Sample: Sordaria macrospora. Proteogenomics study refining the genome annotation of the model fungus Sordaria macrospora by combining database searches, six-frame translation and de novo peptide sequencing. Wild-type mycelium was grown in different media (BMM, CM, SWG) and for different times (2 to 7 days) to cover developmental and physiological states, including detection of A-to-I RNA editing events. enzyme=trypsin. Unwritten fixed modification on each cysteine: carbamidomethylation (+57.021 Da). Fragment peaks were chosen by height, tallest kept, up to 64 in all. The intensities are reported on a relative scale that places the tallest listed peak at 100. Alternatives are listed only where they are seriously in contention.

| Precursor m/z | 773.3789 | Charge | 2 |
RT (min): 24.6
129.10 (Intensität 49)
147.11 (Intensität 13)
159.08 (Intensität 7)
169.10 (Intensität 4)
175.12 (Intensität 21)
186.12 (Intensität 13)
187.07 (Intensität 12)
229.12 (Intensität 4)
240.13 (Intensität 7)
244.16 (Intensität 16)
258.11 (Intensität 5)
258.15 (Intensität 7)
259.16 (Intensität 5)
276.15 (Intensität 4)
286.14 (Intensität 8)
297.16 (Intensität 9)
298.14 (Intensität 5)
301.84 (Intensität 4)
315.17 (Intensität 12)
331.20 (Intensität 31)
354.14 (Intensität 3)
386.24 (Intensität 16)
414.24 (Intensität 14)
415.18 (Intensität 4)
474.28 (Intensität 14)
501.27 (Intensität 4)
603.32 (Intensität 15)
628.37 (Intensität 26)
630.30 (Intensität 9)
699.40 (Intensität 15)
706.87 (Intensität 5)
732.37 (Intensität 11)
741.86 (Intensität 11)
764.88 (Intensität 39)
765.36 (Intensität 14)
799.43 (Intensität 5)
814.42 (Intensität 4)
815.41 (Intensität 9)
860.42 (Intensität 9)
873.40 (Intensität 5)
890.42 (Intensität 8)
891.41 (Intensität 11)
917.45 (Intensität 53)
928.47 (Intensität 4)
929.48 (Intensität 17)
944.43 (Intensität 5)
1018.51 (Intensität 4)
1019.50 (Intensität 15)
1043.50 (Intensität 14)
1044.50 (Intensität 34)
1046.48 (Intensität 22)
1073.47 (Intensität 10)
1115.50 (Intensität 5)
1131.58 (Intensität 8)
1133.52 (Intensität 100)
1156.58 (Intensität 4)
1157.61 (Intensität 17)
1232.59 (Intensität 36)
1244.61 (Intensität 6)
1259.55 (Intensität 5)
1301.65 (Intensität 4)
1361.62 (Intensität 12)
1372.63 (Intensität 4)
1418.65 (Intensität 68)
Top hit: TGSGSLDNDAPTVSPK
Probability: 90%
Modified residues: none
Molecular formula: C63H104N18O27
Calculated mass: 1544.7318 Da
Precursor mass error: +7.4 ppm
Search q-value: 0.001
From protein: Uncharacterized protein (SMACR_00899, A0A8S8ZJI0)
Organism: Sordaria macrospora
Measured neutral mass: 1544.743 Da
Marked peaks:
129.10 → y1-H2O
147.11 → y1
159.08 → b2
244.16 → y2
331.20 → y3
628.37 → y6
699.40 → y7
814.42 → y8
928.47 → y9
1043.50 → y10
1156.58 → y11
Likely interfering peptide: KGEVSEGQEEWIR, charge 2, m/z 773.88; its peaks: y1 175.12, b2 186.12, b3 315.17, b4 414.24, y3 474.28, b5 501.27, y4 603.32, y5 732.37, y6 860.42, y7 917.45, b9 944.43, b10 1073.47, y9 1133.52, y10 1232.59, b11 1259.55, b12 1372.63, y12 1418.65